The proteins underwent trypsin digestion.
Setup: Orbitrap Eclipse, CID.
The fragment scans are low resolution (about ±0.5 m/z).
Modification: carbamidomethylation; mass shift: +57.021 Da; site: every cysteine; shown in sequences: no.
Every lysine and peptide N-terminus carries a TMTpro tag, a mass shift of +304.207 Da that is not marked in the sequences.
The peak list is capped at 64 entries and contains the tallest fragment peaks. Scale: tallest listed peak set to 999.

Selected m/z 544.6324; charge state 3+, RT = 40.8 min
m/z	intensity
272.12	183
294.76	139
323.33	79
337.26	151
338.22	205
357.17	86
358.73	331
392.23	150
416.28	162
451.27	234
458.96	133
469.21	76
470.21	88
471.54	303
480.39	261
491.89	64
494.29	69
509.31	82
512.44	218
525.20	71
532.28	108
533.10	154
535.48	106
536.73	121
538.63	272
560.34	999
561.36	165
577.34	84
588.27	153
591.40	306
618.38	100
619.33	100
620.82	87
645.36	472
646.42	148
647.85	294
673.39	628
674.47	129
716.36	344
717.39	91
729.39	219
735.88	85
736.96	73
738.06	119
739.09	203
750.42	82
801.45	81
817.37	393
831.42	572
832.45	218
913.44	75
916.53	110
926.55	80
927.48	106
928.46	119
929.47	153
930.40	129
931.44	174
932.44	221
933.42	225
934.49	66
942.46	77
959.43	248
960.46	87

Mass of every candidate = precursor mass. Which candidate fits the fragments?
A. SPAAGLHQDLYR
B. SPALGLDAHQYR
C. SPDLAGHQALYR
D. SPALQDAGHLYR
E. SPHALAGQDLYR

SPALQDAGHLYR, option D.

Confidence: 0.99
Explained peaks:
294.76  y4++
323.33  y5++
338.22  y2+
358.73  y6++
392.23  b1+
416.28  y7++
451.27  y3+
458.96  b6++
480.39  y8++
494.29  b7++
536.73  y9++
560.34  b3+
561.36  b3+ iso1
588.27  y4+
591.40  b9++
620.82  y11++
645.36  y5+
646.42  y5+ iso1
647.85  b10++
673.39  b4+
674.47  b4+ iso1
716.36  y6+
717.39  y6+ iso1
729.39  b11++
801.45  b5+
831.42  y7+
832.45  y7+ iso1
916.53  b6+
942.46  y8-NH3+
959.43  y8+
960.46  y8+ iso1